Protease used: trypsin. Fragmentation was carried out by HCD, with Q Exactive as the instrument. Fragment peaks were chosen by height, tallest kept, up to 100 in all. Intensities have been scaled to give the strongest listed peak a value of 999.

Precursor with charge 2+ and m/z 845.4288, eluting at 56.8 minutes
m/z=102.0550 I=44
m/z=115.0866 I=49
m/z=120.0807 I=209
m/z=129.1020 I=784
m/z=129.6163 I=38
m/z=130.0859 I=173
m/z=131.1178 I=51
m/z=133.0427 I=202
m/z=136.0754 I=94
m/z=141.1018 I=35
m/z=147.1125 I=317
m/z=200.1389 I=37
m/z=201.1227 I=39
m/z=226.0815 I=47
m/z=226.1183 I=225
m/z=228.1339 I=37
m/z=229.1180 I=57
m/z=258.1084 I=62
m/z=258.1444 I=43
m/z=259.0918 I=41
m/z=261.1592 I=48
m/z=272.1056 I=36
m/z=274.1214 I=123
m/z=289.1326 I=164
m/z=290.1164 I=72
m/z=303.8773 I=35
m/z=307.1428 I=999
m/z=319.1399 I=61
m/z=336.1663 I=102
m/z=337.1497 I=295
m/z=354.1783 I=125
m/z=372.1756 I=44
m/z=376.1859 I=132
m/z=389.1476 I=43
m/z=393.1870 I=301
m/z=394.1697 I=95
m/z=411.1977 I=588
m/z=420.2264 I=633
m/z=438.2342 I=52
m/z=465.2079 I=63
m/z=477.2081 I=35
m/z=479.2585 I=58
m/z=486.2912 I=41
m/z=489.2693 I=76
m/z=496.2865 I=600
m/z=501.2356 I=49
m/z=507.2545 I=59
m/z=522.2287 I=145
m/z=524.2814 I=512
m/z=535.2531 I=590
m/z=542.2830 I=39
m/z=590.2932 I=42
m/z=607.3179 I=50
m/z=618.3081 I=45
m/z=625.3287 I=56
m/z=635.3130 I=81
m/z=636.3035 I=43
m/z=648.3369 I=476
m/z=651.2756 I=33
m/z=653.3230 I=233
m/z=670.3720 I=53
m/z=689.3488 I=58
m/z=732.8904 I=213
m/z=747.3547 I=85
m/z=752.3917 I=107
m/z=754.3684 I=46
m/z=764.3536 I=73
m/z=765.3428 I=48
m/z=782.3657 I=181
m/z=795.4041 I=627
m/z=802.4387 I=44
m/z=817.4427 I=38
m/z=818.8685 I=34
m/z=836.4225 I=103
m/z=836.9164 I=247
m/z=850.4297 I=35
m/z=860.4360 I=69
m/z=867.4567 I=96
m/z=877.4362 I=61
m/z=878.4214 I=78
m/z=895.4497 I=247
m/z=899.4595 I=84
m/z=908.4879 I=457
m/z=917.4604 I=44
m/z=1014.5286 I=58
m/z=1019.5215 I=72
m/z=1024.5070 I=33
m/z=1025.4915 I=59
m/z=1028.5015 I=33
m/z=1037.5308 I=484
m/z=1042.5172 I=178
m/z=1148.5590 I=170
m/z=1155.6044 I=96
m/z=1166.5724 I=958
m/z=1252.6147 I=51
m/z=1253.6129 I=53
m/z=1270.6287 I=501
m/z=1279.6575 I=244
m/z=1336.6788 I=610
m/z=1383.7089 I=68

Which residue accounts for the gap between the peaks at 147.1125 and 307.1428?
Delta = 160.0303; match: cysteine (C) with carbamidomethylation (residue mass 160.0306).

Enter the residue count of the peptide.
Residue count: 14.

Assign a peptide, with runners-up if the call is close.
[-17.0265]-QNKGIEELFLDLC[+57.0215]K (confidence 99%)

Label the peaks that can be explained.
- y2+, 307.1428
- y9+, 1166.5724
- y1-H2O+, 129.1020
- y3+, 420.2264
- y6+, 795.4041
- y11+, 1336.6788
- a5+, 496.2865
- y4+, 535.2531
- b4+, 411.1977
- b5+, 524.2814
- b11+, 1270.6287
- y8+, 1037.5308
- y5+, 648.3369
- y7+, 908.4879
- y1+, 147.1125
- b4-H2O+, 393.1870
- b3-NH3+, 337.1497
- precursor-NH3++, 836.9164
- b8+, 895.4497
- y10+, 1279.6575
- b6+, 653.3230
- y12++, 732.8904
- imm F, 120.0807
- imm C(cam), 133.0427
- b7+, 782.3657
- b9+, 1042.5172
- y1-NH3+, 130.0859
- y9-H2O+, 1148.5590
- y2-H2O+, 289.1326
- internal-FLD, 376.1859
- b3+, 354.1783
- internal-LC[+57.0215], 274.1214
- precursor-H2O++, 836.4225
- b3-H2O+, 336.1663
- a8+, 867.4567
- b10+, 1155.6044
- b4-NH3+, 394.1697
- b6-H2O+, 635.3130
- b8-NH3+, 878.4214
- internal-LFLD, 489.2693
- b7-H2O+, 764.3536
- y2-NH3+, 290.1164
- y8-H2O+, 1019.5215
- b12+, 1383.7089
- b8-H2O+, 877.4362
- b5-NH3+, 507.2545
- b9-NH3+, 1025.4915
- a9+, 1014.5286
- internal-LD, 229.1180
- a6+, 625.3287
- b11-NH3+, 1253.6129
- b11-H2O+, 1252.6147
- b7-NH3+, 765.3428
- internal-LF, 261.1592
- b2+, 226.0815
- a7+, 754.3684
- internal-IEE, 372.1756
- imm E, 102.0550
- b6-NH3+, 636.3035
- internal-DLC[+57.0215], 389.1476
- internal-EE, 259.0918
- internal-LD-CO, 201.1227
- b9-H2O+, 1024.5070

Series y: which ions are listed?
y1, y2, y3, y4, y5, y6, y7, y8, y9, y10, y11 and y12.